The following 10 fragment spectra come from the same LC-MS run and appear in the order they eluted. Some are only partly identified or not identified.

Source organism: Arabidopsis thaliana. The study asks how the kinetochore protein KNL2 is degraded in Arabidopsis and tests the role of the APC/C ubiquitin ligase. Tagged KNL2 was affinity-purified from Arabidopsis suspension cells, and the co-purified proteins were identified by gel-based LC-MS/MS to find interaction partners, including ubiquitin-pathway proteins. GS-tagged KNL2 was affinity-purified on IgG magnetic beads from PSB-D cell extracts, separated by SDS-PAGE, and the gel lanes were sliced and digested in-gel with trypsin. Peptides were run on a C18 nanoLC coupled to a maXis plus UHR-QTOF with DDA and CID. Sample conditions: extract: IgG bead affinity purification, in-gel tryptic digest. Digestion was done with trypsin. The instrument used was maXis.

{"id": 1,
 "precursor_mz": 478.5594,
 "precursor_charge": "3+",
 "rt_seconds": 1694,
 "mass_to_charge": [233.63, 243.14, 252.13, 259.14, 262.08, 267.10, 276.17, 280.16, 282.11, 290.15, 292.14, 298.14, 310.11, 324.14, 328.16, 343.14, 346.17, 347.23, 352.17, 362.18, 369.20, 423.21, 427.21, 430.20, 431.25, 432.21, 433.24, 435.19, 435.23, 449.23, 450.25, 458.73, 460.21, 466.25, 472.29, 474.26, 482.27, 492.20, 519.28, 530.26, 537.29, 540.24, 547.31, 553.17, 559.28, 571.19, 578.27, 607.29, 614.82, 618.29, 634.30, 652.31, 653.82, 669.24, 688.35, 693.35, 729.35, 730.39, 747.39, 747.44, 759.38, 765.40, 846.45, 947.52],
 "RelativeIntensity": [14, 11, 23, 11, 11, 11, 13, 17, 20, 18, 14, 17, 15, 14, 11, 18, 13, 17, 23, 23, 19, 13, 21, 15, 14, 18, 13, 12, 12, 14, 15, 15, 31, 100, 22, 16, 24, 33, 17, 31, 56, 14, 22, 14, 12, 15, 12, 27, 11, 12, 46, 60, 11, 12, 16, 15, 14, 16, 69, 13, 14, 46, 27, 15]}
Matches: none found

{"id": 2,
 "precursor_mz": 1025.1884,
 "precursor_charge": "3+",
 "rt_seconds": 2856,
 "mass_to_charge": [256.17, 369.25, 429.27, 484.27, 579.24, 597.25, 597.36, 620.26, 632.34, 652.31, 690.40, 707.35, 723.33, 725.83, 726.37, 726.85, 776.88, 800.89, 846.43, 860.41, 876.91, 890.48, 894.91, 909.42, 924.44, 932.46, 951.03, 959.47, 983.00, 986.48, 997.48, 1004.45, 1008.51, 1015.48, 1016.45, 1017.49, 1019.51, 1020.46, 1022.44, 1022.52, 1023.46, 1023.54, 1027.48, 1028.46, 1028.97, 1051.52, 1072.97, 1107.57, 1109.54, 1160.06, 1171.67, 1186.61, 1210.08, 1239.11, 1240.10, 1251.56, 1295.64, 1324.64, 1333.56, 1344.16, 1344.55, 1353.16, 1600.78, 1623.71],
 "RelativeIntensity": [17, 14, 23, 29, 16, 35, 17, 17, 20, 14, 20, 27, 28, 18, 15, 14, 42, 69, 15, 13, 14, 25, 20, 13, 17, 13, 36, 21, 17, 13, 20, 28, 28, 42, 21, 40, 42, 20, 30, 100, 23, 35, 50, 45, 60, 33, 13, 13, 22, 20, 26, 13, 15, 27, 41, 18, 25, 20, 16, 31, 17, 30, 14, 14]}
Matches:
  VVGIDLGTTNSAVAAM(ox)EGGKPTIVTN(deam)AEGQR	unlikely
  VVGIDLGTTN(deam)SAVAAM(ox)EGGKPTIVTNAEGQR	unlikely
  VVGIDLGTTNSAVAAM(ox)EGGKPTIVTNAEGQ(deam)R	unlikely
The fragments leave the site open.
Annotation (top candidate):
1186.61,y11
1109.54,y22++
1160.06,y23++
1239.11,y25++
1295.64,y26++
1353.16,y27++
256.17,b3
369.25,b4
484.27,b5
597.36,b6
1344.16,y27-H2O++
1019.51,precursor-NH3+++

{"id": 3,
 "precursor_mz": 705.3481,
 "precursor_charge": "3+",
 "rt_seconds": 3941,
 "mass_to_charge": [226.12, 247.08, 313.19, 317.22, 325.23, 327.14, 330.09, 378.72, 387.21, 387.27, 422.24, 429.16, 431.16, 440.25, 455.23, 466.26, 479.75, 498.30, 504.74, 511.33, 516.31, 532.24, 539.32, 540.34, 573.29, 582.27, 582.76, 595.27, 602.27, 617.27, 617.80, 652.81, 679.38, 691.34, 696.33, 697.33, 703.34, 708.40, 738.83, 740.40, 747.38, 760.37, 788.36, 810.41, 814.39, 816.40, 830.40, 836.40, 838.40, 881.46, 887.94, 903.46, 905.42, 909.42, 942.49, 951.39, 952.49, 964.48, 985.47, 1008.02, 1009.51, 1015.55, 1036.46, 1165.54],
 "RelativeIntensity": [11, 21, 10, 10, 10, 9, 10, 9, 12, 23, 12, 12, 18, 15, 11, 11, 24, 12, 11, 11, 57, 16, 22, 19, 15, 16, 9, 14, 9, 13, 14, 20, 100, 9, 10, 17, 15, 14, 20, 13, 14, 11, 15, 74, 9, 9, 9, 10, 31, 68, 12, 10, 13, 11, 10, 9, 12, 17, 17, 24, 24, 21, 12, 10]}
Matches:
  VSGPVVVADGMAGAAMYELVR, carrying a sodium ion in place of a proton (+21.982 Da) at an undetermined site	probable
Annotation:
387.27,y3
516.31,y4
679.38,y5
810.41,y6
881.46,y7
952.49,y8
1009.51,y9
738.83,y14++
788.36,y15++
964.48,y19++
440.25,b5
539.32,b6
903.46,b10
498.30,y4-H2O
226.12,b3-H2O
422.24,b5-H2O
511.33,a6

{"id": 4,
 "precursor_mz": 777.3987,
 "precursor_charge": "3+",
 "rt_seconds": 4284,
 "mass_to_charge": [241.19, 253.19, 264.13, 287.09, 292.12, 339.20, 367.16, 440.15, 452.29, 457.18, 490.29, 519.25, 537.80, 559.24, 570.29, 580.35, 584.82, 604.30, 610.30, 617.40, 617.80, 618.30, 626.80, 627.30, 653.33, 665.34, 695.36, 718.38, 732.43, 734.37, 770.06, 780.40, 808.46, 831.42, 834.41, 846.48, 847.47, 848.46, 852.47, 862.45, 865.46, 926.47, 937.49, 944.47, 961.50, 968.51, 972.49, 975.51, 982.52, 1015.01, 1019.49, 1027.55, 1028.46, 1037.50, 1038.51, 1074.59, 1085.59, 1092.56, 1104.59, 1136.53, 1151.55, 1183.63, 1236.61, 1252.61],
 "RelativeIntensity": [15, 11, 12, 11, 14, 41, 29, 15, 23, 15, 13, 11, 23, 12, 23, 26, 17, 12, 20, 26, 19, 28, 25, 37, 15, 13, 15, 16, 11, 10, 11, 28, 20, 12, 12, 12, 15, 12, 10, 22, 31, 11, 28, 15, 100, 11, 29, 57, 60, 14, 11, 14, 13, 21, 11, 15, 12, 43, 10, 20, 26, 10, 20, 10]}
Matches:
  AGLPLQDLEFVQFHPTGIYGAG	probable
Annotation:
367.16,y4
1019.49,y10
339.20,b4
452.29,b5
580.35,b6
695.36,b7
808.46,b8
937.49,b9
1183.63,b11
982.52,b18++
1092.56,b20++

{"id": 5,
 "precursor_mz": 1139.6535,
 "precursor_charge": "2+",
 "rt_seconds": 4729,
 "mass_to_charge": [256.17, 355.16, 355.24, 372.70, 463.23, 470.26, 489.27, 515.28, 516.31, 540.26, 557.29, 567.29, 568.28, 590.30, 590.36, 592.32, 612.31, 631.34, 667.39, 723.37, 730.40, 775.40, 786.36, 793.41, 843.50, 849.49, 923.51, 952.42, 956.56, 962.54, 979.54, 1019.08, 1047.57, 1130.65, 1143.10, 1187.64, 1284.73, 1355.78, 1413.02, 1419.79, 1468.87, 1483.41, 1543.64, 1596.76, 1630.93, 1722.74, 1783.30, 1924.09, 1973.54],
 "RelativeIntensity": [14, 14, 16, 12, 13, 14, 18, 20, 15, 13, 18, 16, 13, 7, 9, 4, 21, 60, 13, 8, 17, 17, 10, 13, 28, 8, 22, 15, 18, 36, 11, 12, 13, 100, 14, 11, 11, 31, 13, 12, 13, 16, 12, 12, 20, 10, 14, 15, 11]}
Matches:
  QLIN(deam)SGPVIASQLLLVDEVIR	confident
Annotation:
516.31,y4
631.34,y5
730.40,y6
843.50,y7
956.56,y8
1284.73,y11
1355.78,y12
1468.87,y13
1924.09,y18
962.54,y18++
1019.08,y19++
355.24,b3
470.26,b4
557.29,b5
923.51,b9
590.36,y10-H2O++
540.26,b5-NH3
793.41,b8-NH3
1630.93,b16-NH3
1130.65,precursor-H2O++

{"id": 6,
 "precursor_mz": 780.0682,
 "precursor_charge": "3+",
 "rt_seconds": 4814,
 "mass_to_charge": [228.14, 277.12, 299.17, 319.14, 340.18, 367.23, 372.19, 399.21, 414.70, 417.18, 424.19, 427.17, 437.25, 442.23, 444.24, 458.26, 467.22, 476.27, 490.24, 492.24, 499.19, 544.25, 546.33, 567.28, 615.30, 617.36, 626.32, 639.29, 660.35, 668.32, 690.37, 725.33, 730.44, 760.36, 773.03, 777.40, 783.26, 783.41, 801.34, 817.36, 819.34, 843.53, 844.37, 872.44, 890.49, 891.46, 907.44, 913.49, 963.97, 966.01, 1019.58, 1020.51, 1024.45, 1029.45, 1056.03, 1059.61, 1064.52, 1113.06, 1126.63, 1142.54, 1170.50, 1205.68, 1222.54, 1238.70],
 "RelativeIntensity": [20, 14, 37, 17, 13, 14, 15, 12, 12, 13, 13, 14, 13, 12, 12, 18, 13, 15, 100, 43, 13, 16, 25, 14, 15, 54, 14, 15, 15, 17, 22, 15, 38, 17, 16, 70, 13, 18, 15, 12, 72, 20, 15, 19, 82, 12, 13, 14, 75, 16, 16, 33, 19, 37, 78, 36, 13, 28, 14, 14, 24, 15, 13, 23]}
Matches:
  INAINAATEAAC(cam)LILSVDETVK + a sodium ion in place of a proton (+21.982 Da) (site open)	possible
Annotation:
476.27,y4
690.37,y6
777.40,y7
890.49,y8
963.97,y18++
1020.51,y19++
1056.03,y20++
1113.06,y21++
228.14,b2
299.17,b3
1222.54,b12
458.26,y4-H2O
760.36,y7-NH3

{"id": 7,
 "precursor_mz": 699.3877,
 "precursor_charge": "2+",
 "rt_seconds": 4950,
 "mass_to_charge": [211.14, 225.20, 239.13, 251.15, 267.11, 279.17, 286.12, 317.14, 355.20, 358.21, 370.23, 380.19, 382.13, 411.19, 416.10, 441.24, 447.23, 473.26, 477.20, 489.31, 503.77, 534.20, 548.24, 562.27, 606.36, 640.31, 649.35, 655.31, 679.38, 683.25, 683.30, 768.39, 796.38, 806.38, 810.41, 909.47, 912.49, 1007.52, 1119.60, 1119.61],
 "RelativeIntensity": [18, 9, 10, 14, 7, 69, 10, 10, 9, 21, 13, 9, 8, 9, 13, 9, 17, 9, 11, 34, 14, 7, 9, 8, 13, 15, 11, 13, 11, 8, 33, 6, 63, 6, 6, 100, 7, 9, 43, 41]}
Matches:
  DSTIEHLLPIFL	likely
Annotation:
279.17,y2
489.31,y4
683.30,b6
796.38,b7
909.47,b8
503.77,b9++
1119.60,b10
655.31,a6
768.39,a7
211.14,int(LP)
251.15,int(HL)
358.21,int(PIF)
380.19,int(IEH)

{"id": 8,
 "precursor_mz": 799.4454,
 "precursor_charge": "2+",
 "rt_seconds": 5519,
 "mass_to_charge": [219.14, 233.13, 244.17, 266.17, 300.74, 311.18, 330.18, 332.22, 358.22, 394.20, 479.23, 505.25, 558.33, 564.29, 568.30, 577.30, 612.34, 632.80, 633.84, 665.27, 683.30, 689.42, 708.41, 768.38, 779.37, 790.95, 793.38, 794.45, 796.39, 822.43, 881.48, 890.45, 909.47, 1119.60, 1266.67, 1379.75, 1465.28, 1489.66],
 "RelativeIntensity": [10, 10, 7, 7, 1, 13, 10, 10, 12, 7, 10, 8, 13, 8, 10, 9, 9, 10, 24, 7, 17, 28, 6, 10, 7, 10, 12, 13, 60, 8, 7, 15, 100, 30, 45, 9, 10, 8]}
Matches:
  DSTIEHLLPIFLSL	probable
Annotation:
219.14,y2
332.22,y3
689.42,y6
683.30,b6
796.39,b7
909.47,b8
1119.60,b10
1266.67,b11
633.84,b11++
1379.75,b12
558.33,int(PIFLS)

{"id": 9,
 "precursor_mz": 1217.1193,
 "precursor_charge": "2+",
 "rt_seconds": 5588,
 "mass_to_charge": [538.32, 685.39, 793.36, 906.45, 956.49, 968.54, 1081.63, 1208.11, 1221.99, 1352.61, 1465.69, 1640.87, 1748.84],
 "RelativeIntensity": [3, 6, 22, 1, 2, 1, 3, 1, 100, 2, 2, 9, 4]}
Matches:
  (+26)-VLDALFPSVLGGTC(cam)AIPGAFGC(cam)GK	unlikely
Annotation:
793.36,y8
906.45,y9
1352.61,y14
1465.69,y15
1748.84,y18
538.32,b5
685.39,b6
968.54,b9
1081.63,b10
1640.87,b16
1208.11,precursor-H2O++

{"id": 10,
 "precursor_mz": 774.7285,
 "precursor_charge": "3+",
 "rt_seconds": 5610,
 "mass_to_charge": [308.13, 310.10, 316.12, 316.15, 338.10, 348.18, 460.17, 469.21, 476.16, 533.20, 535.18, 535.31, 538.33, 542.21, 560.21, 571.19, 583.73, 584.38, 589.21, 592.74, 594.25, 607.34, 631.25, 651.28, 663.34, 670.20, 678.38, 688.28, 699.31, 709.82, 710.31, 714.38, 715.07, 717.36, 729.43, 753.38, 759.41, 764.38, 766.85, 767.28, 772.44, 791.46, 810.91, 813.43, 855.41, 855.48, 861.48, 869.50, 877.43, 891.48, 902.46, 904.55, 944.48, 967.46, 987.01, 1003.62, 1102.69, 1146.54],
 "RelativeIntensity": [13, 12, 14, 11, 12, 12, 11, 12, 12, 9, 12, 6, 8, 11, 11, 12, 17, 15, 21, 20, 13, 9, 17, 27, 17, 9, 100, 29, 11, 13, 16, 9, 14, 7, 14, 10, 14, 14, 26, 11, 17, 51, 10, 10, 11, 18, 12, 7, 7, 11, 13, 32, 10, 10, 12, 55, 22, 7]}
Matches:
  (ac)-SQDSEVGDGTTTVVLLAAEFLK	unlikely
Annotation:
607.34,y5
678.38,y6
791.46,y7
904.55,y8
1003.62,y9
1102.69,y10
460.17,b4
589.21,b5
688.28,b6
571.19,b5-H2O
316.15,int(SEV)